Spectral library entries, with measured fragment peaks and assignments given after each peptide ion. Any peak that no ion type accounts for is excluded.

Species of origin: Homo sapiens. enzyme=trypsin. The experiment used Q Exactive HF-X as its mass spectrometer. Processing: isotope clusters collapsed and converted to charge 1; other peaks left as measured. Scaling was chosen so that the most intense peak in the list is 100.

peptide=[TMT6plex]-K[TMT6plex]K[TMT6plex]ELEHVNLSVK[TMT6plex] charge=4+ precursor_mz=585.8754
102.055,7(immonium E) 110.071,100(immonium H) 230.171,77(cleaved tag) 376.277,14(y1) 475.345,3(y2) 559.435,12(a1) 562.377,6(y3) 1073.730,9(b3)
1186.814,3(b4) 1287.864,7(a5) 1315.859,23(b5) 1424.922,14(a6) 1452.918,9(b6)
Estimated confidence: 0.99

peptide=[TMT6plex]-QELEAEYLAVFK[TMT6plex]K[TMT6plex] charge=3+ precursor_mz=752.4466
101.071,6(immonium Q) 102.055,9(immonium E) 120.081,23(immonium F) 136.076,29(immonium Y) 230.171,100(cleaved tag) 330.235,6(a1) 358.230,11(b1) 376.277,26(y1)
459.277,3(a2) 487.273,14(b2) 600.357,7(b3) 729.400,13(b4) 733.536,8(y2) 800.438,10(b5) 880.605,17(y3) 929.480,19(b6)
979.674,12(y4) 1050.711,14(y5) 1092.545,11(b7) 1163.795,6(y6) 1205.629,5(b8) 1326.859,7(y7) 1455.901,3(y8) 1769.072,3(y11)
2255.335,54(prec)
Estimated confidence: 0.99